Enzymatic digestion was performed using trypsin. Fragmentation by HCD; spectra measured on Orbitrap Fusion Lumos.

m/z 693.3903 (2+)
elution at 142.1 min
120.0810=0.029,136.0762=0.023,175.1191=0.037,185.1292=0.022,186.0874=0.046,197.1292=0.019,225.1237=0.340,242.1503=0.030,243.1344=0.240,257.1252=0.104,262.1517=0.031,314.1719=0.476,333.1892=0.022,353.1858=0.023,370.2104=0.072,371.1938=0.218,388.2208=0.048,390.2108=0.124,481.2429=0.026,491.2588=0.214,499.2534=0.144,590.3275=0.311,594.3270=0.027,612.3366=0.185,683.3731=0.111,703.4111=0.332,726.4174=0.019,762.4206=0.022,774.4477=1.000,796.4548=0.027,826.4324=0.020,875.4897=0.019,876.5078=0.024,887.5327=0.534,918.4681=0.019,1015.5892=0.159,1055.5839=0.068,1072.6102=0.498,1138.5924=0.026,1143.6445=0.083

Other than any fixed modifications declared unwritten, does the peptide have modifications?
Yes, this peptide carries acetylation on the N-terminus.

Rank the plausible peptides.
(ac)-SLAGQIAIVTGASR (99%)

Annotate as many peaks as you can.
y(1) = 175.1191, y(2) = 262.1517, y(3) = 333.1892, y(4) = 390.2108, y(5) = 491.2588, y(6) = 590.3275, y(7) = 703.4111, y(8) = 774.4477, y(9) = 887.5327, y(10) = 1015.5892, y(11) = 1072.6102, y(12) = 1143.6445, b(2) = 243.1344, b(3) = 314.1719, b(4) = 371.1938, b(5) = 499.2534, b(6) = 612.3366, b(7) = 683.3731, b(8) = 796.4548, y(11)-NH3 = 1055.5839, b(2)-H2O = 225.1237, b(4)-H2O = 353.1858, b(5)-H2O = 481.2429, b(6)-H2O = 594.3270, int. LA = 185.1292, int. GQ = 186.0874, int. QI = 242.1503, int. AGQ = 257.1252, int. LAGQ = 370.2104

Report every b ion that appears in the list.
b2, b3, b4, b5, b6, b7 and b8.